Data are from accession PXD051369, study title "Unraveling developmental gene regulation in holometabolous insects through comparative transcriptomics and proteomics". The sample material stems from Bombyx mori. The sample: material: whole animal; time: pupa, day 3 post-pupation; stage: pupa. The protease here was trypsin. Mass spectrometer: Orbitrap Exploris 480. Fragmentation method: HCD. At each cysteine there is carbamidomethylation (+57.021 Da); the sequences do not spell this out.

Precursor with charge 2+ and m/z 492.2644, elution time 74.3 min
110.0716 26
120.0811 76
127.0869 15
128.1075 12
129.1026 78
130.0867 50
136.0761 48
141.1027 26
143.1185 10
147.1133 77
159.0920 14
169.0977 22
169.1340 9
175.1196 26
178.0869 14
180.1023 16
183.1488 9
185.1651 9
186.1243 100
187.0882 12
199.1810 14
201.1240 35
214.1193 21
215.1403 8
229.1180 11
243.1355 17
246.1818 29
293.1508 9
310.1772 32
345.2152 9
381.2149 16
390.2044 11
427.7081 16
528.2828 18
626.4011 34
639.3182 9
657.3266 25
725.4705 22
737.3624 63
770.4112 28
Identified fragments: 186.1243 is a(2) | 129.1026 is y(1)-18 | 147.1133 is y(1) | 120.0811 is Imm-F | 130.0867 is y(1)-17 | 136.0761 is Imm-Y | 310.1772 is y(2) | 770.4112 is y(6) | 657.3266 is y(5) | 214.1193 is b(2) | 528.2828 is y(4) | 243.1355 is internal-LE | 381.2149 is y(3) | 390.2044 is internal-LEF | 293.1508 is y(2)-17 | 639.3182 is y(5)-18 | 215.1403 is internal-LE-28
Top candidate: NVLEFAYK
Est. probability: 99%
Molecular formula: C47H70N10O13
Calculated monoisotopic mass: 982.5124 Da
Matched intensity: 58%
Backbone bonds with an ion: 6 of 7
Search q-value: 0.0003
Residues the ladder does not order: N1-V2